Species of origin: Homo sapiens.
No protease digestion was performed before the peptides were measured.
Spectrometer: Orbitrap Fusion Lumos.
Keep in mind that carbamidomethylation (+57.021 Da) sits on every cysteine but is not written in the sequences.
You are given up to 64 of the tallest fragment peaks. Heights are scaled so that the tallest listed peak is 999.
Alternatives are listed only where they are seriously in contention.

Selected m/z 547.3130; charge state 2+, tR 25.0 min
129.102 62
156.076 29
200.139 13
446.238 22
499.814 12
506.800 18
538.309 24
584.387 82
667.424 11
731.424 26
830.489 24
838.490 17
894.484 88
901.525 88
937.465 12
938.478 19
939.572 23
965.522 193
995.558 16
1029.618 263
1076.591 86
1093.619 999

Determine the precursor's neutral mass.
Neutral mass = 2 × (m/z − 1.00728) = 1092.611 Da.

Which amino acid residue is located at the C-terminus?
Lysine, symbol K.

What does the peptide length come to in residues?
Its length is 9 residues.

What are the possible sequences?
  KAYM(+15.99)PLRAK: confident

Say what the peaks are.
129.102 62 y1-H2O
156.076 29 none
200.139 13 b2
446.238 22 b4-CH4SO
499.814 12 none
506.800 18 none
538.309 24 precursor-H2O 2+
584.387 82 y5
667.424 11 y6-CH4SO
731.424 26 y6
830.489 24 y7-CH4SO
838.490 17 none
894.484 88 y7
901.525 88 y8-CH4SO
937.465 12 none
938.478 19 none
939.572 23 none
965.522 193 y8
995.558 16 none
1029.618 263 none
1076.591 86 none
1093.619 999 precursor

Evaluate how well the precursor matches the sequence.
Theory gives m/z 547.3130; the error is then +0.1 ppm.

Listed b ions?
b2.